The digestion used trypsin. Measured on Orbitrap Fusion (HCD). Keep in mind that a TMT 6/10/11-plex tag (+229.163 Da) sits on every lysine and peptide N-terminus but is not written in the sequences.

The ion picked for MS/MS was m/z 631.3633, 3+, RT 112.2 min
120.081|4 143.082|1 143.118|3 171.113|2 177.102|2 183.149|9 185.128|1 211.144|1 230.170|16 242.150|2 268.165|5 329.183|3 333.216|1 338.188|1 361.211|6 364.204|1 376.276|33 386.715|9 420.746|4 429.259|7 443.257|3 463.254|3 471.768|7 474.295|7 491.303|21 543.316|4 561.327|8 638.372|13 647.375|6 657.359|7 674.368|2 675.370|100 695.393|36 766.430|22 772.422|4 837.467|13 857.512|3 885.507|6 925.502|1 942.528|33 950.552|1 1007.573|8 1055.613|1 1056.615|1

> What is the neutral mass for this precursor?
1891.068 Da = 3 × (m/z − 1.00728).

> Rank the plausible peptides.
MLSNPIGIAAGFDK
Confidence: 0.99

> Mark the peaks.
675.37,b4+
695.39,y4+
942.53,b7+
376.28,y1+
766.43,y5+
491.30,y2+
230.17,cleaved tag
638.37,y3+
837.47,y6+
183.15,internal PI-CO
561.33,b3+
1007.57,y8+
474.30,b2+
657.36,b4-H2O+
885.51,b6+
647.38,a4+
361.21,b1+
268.17,internal PIG
120.08,imm F
543.32,b3-H2O+
772.42,b5+
857.51,a6+
143.12,internal IG-CO
242.15,internal GIA
171.11,internal IG
925.50,b7-NH3+
185.13,internal IA
1056.62,b8+ isotope
333.22,a1+
211.14,internal PI
1055.61,b8+
143.08,internal AA
950.55,y7+

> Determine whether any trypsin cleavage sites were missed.
Missed cleavages: none.

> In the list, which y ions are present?
y1, y2, y3, y4, y5, y6, y7 and y8.

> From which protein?
Dihydroorotate dehydrogenase (quinone), mitochondrial (Dhod, P32748), residues 94 to 107.

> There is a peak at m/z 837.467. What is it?
The peak at m/z 837.467 is y6+: the last 6 residues (AAGFDK), charge 1+.